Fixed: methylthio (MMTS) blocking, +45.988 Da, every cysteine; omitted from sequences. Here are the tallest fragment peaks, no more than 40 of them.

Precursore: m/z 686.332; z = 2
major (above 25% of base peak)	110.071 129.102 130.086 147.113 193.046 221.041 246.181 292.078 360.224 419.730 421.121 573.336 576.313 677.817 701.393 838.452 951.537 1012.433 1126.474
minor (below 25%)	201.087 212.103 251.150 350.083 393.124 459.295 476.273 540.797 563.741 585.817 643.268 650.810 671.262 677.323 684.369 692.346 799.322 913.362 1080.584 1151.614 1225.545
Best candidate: ACAELHQNVNVK 0.99
Modifications: only the fixed ones
Monoisotopic mass: 1370.6435 Da
Share of listed intensity explained: 96%
Bonds covered: 11 of 11
Precursor neutral mass: 1370.649 Da
Order not shown by the fragments: none
Peaks accounted for:
y1 147.113
y2 246.181
y3 360.224
y4 459.295
y5 573.336
y6 701.393
y7 838.452
y7²⁺ 419.730
y8 951.537
y8²⁺ 476.273
y9 1080.584
y9²⁺ 540.797
y10 1151.614
y10²⁺ 576.313
y11²⁺ 650.810
b2 221.041
b3 292.078
b4 421.121
b6 671.262
b7 799.322
b8 913.362
b9 1012.433
b10 1126.474
b10²⁺ 563.741
b11 1225.545
y1-H2O 129.102
y1-NH3 130.086
y6-NH3 684.369
a2 193.046
a4 393.124
a6 643.268
prec-H2O²⁺ 677.323
prec-NH3²⁺ 677.817
AE internal 201.087
LH internal 251.150
CAE internal 350.083
imm H 110.071

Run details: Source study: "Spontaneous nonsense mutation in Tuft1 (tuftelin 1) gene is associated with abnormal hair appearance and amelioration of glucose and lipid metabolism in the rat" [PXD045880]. Sample from Rattus norvegicus. The study asks how a spontaneous nonsense mutation in the Tuft1 gene, found in the BXH6 recombinant inbred rat strain, affects glucose and lipid metabolism. Liver proteomes of four wild-type and four Tuft1 mutant BXH6 rats were compared by label-free DDA proteomics. Sample conditions: strain: BXH6 recombinant inbred; material: liver; genotype: wild type. For digestion, trypsin was used. Mass spectrometer: Orbitrap Exploris 480. Fragmentation method: HCD.